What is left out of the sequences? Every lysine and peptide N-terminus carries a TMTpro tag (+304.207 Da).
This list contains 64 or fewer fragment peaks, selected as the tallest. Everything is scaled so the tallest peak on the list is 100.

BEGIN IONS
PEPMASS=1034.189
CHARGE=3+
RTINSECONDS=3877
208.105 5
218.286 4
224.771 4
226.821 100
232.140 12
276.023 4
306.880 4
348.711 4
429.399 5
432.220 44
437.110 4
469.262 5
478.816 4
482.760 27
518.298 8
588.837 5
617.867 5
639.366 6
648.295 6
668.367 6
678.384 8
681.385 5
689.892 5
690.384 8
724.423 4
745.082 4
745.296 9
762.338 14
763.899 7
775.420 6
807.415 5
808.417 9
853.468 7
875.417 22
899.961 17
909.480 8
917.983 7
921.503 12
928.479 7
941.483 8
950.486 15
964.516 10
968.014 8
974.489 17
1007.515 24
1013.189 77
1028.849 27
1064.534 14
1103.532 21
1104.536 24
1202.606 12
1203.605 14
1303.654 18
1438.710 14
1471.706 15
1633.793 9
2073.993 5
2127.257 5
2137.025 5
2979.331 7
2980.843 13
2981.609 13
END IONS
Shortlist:
- AYRPGDVLTTM[Oxidation]SGQTVEVLNTDAEGR [0.99]
Mods: oxidation on M11 | Formula: C124[13C]7H215N35[15N]2O47S | Bonds covered: 13 of 25 | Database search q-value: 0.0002 | Neutral mass: 3099.545 Da | Order not fixed by the main ion series: A1-D6, V7-L8, M11-Q14, T21-D22, A23-E24, G25-R26
Fragment assignments: 232.140 = y2; 432.220 = y4; 482.760 = b6++; 588.837 = b8++; 639.366 = b9++; 648.295 = y6; 678.384 = b3-NH3; 689.892 = b10++; 762.338 = y7; 875.417 = y8; 941.483 = b15-NH3++; 964.516 = b6; 974.489 = y9; 1103.532 = y10; 1104.536 = y10 isotope; 1202.606 = y11; 1203.605 = y11 isotope; 1303.654 = y12; 1471.706 = y14-NH3; 2137.025 = y20

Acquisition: Digestion protease: trypsin. Tandem mass spectra were obtained on Orbitrap Fusion Lumos.